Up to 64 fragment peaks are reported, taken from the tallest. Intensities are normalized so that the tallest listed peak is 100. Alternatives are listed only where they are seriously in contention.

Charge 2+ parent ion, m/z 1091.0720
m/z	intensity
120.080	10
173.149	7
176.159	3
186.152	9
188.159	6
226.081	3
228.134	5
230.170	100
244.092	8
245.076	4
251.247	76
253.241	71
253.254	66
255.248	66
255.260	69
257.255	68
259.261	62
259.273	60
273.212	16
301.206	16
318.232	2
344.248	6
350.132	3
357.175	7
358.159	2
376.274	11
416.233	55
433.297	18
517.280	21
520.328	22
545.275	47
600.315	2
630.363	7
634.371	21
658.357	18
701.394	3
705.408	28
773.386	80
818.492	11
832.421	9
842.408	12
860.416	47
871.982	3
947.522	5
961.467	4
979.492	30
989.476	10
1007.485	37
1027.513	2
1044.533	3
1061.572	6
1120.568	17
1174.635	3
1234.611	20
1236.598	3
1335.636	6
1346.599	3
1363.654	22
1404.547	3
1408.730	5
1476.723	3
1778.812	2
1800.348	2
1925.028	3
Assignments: immonium F (120.08) | int. NE-H2O (226.08) | int. IN (228.13) | cleaved tag (230.17) | int. NE (244.09) | int. DE (245.08) | a1 (273.21) | b1 (301.21) | int. DSF (350.13) | int. INE (357.18) | int. DEL (358.16) | y1 (376.27) | b2 (416.23) | y2 (433.30) | a3 (517.28) | y3 (520.33) | b3 (545.28) | a4 (630.36) | y4 (634.37) | b4 (658.36) | y5 (705.41) | b5 (773.39) | y6 (818.49) | a6 (832.42) | b6-H2O (842.41) | b6 (860.42) | a7 (979.49) | b7-H2O (989.48) | b7 (1007.49) | y8 (1061.57) | b8 (1120.57) | b9 (1234.61) | b10 (1363.65)
Likeliest peptide: [+229.1629]-ADELDSFINEIANSGK[+229.1629]
Confidence: 99%
Modified residues: a TMT 6/10/11-plex tag on the N-terminus and a TMT 6/10/11-plex tag on K16
Chemical formula: C89[13C]8H155N21[15N]2O33
Share of listed intensity explained: 54%
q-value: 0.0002
Protein match: Uncharacterized protein (MGAL_10B014544, A0A8B6FBH6)
Species: Mytilus galloprovincialis
Neutral mass: 2180.129 Da
Stretches of unproven order: none

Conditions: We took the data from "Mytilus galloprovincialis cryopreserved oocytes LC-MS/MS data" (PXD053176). This sample is of Mytilus galloprovincialis origin. The sample: material: oocytes; multiplexed conditions: seawater control, DMSO 1.5 M, ethylene glycol 1.5 M, each cryoprotectant with flash freezing or monitored slow freezing; fraction: 5. Protease used: trypsin. The spectra were recorded on LTQ Orbitrap Elite.